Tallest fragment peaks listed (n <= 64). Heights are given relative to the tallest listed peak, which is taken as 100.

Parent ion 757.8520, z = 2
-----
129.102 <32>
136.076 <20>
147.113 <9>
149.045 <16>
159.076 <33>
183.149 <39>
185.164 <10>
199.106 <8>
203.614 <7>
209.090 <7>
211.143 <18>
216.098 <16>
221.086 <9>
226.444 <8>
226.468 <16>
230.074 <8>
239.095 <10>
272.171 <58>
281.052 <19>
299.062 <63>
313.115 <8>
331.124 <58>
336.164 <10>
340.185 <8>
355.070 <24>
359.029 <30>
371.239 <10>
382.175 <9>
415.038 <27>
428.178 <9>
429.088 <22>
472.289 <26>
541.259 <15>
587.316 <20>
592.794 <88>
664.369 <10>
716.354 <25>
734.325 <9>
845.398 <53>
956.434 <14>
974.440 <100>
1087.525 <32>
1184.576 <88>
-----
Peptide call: TGGDPIEEEDTVPR [almost certain, 99%]
Molecular formula: C62H99N17O27 | Calculated monoisotopic mass: 1513.6896 Da | Error: -0.1 ppm | Explained intensity: 65% | Bonds covered: 11 of 13 | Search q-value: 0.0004 | Neutral mass: 1513.689 Da | Peptide ends: one end was not made by the enzyme | Residues the ladder does not order: T1-G2, P13-R14
Ion assignments: 272.17 (y2); 371.24 (y3); 472.29 (y4); 587.32 (y5); 716.35 (y6); 845.40 (y7); 974.44 (y8); 1087.53 (y9); 1184.58 (y10); 592.79 (y10^2); 159.08 (b2); 216.10 (b3); 331.12 (b4); 428.18 (b5); 541.26 (b6); 956.43 (y8-H2O); 313.12 (b4-H2O); 183.15 (int. PI-CO); 211.14 (int. PI); 340.19 (int. PIE)

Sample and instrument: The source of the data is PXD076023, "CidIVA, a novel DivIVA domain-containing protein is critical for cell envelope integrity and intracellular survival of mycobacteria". Sample conditions: organism: Mycobacterium smegmatis; material: cell lysate immunoprecipitate; treatment: anti-FLAG pull-down; time: 12 h growth. Protein digestion was performed with trypsin. The instrument was orbitrap, and the fragmentation method was HCD.